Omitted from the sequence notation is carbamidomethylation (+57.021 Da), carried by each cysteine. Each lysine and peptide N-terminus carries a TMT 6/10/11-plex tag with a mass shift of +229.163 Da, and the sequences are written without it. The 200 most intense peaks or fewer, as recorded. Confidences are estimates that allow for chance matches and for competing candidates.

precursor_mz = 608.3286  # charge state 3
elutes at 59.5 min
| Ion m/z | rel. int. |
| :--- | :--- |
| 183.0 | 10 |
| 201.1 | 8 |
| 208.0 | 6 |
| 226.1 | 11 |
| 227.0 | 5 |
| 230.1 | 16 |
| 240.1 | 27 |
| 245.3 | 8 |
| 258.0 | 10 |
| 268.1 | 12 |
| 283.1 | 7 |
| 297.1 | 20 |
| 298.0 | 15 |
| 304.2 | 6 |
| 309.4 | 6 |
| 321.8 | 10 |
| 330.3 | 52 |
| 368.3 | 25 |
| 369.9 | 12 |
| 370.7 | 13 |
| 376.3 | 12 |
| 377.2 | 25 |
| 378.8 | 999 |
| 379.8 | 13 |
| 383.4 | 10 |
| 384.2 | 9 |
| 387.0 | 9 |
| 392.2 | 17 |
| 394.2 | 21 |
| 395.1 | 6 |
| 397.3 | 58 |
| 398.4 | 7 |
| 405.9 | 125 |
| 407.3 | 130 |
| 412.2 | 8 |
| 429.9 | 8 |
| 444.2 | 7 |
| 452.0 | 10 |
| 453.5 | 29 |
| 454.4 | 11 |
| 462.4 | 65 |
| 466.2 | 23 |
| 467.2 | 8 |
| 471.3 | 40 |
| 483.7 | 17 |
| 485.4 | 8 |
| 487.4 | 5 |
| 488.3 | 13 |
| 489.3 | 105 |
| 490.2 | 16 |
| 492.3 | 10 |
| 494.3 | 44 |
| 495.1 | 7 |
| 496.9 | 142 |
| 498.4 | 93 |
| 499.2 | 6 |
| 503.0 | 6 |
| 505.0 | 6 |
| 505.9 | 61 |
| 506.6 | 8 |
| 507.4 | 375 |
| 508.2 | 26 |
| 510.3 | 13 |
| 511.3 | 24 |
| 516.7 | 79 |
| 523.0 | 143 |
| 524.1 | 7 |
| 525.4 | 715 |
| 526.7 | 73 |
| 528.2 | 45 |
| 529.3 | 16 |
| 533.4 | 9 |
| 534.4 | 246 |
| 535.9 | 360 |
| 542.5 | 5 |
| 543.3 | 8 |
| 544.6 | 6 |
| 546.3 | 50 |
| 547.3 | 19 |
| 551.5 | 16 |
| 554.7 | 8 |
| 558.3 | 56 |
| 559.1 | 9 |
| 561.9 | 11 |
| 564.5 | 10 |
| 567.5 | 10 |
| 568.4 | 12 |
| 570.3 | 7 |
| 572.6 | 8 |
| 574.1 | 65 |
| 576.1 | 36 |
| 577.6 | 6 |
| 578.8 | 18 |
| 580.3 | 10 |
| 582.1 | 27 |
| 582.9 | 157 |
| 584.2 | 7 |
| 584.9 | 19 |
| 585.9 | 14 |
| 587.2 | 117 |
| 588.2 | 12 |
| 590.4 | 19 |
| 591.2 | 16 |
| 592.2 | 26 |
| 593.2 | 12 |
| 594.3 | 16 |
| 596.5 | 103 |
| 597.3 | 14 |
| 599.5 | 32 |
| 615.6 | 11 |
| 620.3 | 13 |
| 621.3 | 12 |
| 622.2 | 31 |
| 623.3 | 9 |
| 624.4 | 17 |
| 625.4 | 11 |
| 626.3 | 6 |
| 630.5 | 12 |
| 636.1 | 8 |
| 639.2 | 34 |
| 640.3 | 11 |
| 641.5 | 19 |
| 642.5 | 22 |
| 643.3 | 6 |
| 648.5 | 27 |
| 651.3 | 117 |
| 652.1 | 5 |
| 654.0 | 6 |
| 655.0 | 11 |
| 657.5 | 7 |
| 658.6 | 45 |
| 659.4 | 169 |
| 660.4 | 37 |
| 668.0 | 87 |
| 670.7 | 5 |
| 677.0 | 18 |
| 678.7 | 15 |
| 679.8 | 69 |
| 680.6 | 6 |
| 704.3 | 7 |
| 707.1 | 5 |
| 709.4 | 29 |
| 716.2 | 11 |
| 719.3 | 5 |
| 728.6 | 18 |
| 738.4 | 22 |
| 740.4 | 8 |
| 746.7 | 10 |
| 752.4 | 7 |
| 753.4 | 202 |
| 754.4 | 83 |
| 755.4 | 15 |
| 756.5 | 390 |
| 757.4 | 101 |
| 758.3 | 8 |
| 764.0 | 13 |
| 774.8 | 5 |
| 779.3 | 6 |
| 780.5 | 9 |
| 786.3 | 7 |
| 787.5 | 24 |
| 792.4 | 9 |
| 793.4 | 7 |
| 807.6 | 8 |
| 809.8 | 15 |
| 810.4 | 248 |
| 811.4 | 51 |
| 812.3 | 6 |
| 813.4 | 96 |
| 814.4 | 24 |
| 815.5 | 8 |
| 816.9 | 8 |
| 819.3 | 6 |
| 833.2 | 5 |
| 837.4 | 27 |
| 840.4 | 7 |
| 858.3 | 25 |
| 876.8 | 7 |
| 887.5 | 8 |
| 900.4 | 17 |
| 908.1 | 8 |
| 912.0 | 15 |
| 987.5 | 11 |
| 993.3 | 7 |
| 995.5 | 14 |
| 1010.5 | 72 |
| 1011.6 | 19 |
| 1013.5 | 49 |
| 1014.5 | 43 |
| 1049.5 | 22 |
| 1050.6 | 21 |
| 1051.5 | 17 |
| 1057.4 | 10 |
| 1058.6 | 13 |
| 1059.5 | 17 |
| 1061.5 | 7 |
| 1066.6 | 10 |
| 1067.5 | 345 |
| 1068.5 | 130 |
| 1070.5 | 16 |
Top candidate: GPSGPQGP[Oxidation]SGPP[Oxidation]GP[Oxidation]K, probability 90%
Mass error: +0.7 ppm; Share of listed intensity explained: 67%; Cleavages seen: 10 of 14; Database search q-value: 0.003; Organism: Mus musculus; Measured neutral mass: 1821.964 Da; Order not shown by the fragments: G1-S3, P5-Q6, P14-K15
Peak labels:
378.8	y5 2+
405.9	b7 2+
407.3	y6 2+
462.4	b8 2+
471.3	b3
489.3	y2
490.2	y2 13C
496.9	b9-H2O 2+
498.4	y8-H2O 2+
505.9	b9 2+
507.4	y8 2+
525.4	b10-H2O 2+
534.4	b10 2+
535.9	y9 2+
546.3	y3
547.3	y3 13C
582.9	b11 2+
648.5	y11 2+
659.4	y4
660.4	y4 13C
668.0	b13 2+ or y12-H2O 2+
738.4	y5-H2O
753.4	b6
754.4	b6 13C
756.5	y5
757.4	y5 13C
810.4	b7
811.4	b7 13C
813.4	y6
814.4	y6 13C
1010.5	b9
1011.6	b9 13C
1013.5	y8
1049.5	b10-H2O
1067.5	b10
1068.5	b10 13C

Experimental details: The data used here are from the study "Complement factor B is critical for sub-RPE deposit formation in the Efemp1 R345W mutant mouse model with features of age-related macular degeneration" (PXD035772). Material from Mus musculus was analysed. Proteins were subjected to digestion with trypsin. Spectra from Orbitrap Fusion Lumos, fragmentation method CID. The fragment scans are low resolution (about ±0.5 m/z).